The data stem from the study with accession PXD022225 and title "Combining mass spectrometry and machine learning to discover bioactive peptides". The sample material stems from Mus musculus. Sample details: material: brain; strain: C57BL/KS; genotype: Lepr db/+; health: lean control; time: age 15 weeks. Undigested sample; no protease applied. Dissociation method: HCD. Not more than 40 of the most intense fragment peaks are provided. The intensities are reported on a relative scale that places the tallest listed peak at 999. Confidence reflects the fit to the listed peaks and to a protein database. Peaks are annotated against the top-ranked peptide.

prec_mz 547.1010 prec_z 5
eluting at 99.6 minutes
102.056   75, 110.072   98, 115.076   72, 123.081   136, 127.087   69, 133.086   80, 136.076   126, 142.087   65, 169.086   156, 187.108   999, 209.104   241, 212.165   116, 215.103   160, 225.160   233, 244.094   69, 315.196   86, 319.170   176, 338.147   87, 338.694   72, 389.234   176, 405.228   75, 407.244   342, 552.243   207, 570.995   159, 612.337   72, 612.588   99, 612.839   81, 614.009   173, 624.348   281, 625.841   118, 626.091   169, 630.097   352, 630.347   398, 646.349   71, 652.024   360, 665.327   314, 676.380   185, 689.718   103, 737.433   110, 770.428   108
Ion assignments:
- y5, 624.348
- y6 +L, 737.433
- y14+++, 570.995
- y15+++ +E, 614.009
- y16+++ +N, 652.024
- y17+++ +L, 689.718
- y19+++ +EI, 770.428
- b2 +DV, 215.103
- b5 +AHE, 552.243
- b6 +I, 665.327
- a2, 187.108
- int. AH, 209.104
- int. NE, 244.094
- int. AHE, 338.147
- Imm-E, 102.056
- Imm-H, 110.072
- Imm-Y, 136.076
Top candidate: DVAHEILNEAYRKVLDQLSARKY, fairly confident
PTMs: none | Molecular formula: C121H195N35O37 | Error: +8.5 ppm | Intensity explained: 52% | Bond coverage: 9 of 22 | Order not fixed by the main ion series: D1-V2, A3-H4, A10-Q17, S19-Y23